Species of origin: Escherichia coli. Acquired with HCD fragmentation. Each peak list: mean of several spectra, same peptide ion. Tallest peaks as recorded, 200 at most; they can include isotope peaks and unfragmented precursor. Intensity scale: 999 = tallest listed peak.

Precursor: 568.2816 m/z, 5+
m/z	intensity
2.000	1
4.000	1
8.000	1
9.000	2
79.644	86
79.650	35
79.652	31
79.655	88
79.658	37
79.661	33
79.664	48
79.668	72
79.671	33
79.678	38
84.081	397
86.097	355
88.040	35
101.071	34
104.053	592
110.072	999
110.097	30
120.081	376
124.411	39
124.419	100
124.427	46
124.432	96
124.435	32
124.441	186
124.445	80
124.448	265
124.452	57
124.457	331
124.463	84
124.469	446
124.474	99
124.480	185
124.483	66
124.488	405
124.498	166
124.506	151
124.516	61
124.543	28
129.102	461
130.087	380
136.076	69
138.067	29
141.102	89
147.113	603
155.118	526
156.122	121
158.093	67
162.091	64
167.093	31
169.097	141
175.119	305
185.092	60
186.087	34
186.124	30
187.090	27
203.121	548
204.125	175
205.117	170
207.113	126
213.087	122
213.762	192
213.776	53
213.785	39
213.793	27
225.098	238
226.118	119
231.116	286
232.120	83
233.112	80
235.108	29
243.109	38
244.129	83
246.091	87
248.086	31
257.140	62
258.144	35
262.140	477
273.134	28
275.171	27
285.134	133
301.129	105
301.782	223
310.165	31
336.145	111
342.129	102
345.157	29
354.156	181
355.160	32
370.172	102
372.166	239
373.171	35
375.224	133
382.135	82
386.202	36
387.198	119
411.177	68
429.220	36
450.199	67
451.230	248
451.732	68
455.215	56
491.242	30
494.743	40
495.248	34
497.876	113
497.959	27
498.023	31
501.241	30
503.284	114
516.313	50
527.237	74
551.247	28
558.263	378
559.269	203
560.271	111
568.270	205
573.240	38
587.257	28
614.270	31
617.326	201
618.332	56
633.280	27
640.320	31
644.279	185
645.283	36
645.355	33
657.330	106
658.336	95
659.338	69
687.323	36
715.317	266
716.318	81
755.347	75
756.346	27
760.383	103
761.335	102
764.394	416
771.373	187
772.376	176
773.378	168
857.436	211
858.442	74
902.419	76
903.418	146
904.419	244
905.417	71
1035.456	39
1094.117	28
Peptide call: PQVFARYARHYQSGTAM(ox)PDELQQK (confidence 0.55)
Labelled peaks: y1 147.113, y2 275.171, y4 516.313, y5 645.355, y6 760.383, y7 857.436, y7^2 429.220, b2 226.118, y1-H2O 129.102, y1-NH3 130.087, y3-NH3 386.202, int(PDE) 342.129, int(PDEL) 455.215, imm. K-NH3 84.081, imm. L/I 86.097, imm. D 88.040, imm. Q 101.071, imm. M 104.053, imm. H 110.072, imm. F 120.081, imm. Y 136.076, y7+i 858.442